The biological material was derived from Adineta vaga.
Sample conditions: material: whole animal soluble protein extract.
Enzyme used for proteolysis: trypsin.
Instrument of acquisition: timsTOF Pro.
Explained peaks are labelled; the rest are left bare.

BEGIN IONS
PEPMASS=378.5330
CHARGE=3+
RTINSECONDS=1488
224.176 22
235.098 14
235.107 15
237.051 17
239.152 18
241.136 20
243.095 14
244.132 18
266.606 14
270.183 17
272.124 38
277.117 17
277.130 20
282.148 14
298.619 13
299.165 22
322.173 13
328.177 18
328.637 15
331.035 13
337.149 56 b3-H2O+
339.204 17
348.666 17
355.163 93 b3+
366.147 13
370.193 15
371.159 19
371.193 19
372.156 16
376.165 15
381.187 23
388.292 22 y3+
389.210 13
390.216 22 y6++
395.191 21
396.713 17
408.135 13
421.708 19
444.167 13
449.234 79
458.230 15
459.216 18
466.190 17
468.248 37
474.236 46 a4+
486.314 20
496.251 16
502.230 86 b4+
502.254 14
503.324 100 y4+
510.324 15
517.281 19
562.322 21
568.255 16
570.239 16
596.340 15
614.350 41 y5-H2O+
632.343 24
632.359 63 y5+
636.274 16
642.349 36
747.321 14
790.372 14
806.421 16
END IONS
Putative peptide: (-17.03)-QKDFEDKLK - 85%
PTMs: cyclisation to pyroglutamate on the N-terminus
Molecular formula: C51H80N12O17
Calculated mass: 1132.5764 Da
Mass error: +0.6 ppm
Intensity explained: 34%
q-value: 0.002
Observed mass: 1132.577 Da
Order not shown by the fragments: Q1-D3, K7-K9